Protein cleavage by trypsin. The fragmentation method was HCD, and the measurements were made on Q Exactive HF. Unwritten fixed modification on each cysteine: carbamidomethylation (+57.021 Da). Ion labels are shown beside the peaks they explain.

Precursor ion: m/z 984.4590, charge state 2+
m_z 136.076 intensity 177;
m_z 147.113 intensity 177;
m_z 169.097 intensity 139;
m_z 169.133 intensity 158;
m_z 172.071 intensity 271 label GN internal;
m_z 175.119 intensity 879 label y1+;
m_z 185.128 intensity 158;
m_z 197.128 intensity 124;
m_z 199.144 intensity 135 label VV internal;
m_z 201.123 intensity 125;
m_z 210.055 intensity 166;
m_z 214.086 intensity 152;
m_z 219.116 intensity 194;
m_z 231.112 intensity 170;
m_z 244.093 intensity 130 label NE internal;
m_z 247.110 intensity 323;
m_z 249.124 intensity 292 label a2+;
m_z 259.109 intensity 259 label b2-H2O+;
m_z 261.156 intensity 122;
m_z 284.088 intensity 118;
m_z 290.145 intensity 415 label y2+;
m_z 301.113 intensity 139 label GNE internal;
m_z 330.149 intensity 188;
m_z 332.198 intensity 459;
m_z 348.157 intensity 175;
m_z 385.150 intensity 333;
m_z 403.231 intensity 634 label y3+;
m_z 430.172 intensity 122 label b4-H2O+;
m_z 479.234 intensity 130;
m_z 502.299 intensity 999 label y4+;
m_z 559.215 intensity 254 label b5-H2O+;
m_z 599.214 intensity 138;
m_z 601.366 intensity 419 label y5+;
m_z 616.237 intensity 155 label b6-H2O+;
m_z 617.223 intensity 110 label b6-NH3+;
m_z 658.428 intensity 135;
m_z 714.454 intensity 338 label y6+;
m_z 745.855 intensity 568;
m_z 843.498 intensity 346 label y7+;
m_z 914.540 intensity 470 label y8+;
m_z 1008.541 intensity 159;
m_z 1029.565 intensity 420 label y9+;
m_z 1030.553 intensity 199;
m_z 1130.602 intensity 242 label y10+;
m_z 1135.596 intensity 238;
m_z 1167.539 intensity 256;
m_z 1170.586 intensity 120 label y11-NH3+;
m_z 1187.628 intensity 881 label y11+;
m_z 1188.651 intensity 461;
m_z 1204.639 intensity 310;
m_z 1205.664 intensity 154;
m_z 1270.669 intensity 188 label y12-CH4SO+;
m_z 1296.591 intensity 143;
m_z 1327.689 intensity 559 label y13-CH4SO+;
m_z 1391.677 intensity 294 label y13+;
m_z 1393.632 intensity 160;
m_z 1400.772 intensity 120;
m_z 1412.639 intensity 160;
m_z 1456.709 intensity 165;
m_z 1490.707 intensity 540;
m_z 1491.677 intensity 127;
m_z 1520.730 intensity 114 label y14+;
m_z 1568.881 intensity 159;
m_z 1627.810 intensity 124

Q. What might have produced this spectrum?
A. EFGNEGM[Oxidation]GTDAELVVLDR
Estimated confidence: 0.99

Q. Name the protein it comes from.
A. Syntaxin-binding protein 1 (uncp-18, O44412, Caenorhabditis elegans), residues 202 to 219.

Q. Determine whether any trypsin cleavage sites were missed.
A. None.

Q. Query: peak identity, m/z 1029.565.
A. Identity of m/z 1029.565: y9+ - the last 9 residues (DAELVVLDR), charge 1+.

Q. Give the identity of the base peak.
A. The ion at m/z 502.299 is y4+, corresponding to the last 4 residues (VLDR), charge 1+.